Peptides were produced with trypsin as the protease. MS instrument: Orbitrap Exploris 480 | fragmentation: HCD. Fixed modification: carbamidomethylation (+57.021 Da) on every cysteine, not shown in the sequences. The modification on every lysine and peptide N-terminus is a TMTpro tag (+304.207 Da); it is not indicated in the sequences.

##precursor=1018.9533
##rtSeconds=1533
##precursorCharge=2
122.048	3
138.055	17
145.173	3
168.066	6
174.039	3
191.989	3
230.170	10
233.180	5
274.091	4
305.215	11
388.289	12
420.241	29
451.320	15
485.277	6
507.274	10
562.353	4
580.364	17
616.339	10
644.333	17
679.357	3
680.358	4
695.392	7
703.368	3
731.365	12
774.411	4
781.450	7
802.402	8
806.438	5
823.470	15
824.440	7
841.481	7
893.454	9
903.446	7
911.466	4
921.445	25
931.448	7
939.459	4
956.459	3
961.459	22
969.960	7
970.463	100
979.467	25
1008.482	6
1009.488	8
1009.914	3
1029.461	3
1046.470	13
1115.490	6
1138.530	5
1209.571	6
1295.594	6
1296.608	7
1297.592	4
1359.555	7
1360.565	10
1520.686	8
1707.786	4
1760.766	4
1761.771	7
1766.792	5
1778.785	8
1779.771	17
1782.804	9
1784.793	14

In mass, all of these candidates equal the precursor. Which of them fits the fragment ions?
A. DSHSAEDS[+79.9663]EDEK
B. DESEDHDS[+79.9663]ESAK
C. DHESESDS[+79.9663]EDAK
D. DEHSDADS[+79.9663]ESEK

It's A: DSHSAEDS[+79.9663]EDEK.

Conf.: 99%
Ions assigned:
420.241  b1
644.333  b3
580.364  y2
451.320  y1
1046.470  b7
731.365  b4
305.215  cleaved tag
1360.565  b10-H3PO4 isotope
616.339  a3
507.274  b2
893.454  y5-H3PO4
802.402  b5
1296.608  y9-H3PO4 isotope
1359.555  b10-H3PO4
969.960  p-H3PO4++
695.392  y3
824.440  y4
931.448  b6
903.446  a6
1295.594  y9-H3PO4
1115.490  b8-H3PO4
1008.482  y6-H3PO4
562.353  y2-H2O
774.411  a5
703.368  a4